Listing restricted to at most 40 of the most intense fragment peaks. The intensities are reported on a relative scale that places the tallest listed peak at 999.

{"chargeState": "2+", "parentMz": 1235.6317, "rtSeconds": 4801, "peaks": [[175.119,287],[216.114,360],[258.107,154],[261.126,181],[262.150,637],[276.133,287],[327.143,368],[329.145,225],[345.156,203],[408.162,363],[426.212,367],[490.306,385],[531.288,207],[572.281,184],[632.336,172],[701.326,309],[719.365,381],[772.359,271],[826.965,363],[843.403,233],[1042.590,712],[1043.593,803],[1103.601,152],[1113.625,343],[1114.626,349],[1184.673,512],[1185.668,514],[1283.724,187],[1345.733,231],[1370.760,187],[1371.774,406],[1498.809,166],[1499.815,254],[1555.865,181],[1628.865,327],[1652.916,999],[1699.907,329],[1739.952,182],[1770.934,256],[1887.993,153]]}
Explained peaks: 175.119 y1, 262.150 y2, 719.365 y7, 1042.590 y10, 1113.625 y11, 1184.673 y12, 1283.724 y13, 1370.760 y14, 1498.809 y15, 345.156 b2, 572.281 b4, 701.326 b5, 772.359 b6, 843.403 b7, 327.143 b2-H2O, 426.212 b3-H2O, 216.114 a1, 258.107 int. QE, 329.145 int. QEA, 1043.593 y10 M+1, 1114.626 y11 M+1, 1185.668 y12 M+1, 1499.815 y15 M+1
Peptide call: [Carbamidomethyl]-WTVQEAAEQSVAAPLIAASLDSR (likely)

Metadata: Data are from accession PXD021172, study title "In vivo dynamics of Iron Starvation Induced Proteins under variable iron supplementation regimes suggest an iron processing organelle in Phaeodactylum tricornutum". The sample was taken from Phaeodactylum tricornutum. Sample details: material: cells. Protease for the digest: trypsin. The mass spectrometer used for acquisition was Q Exactive Plus.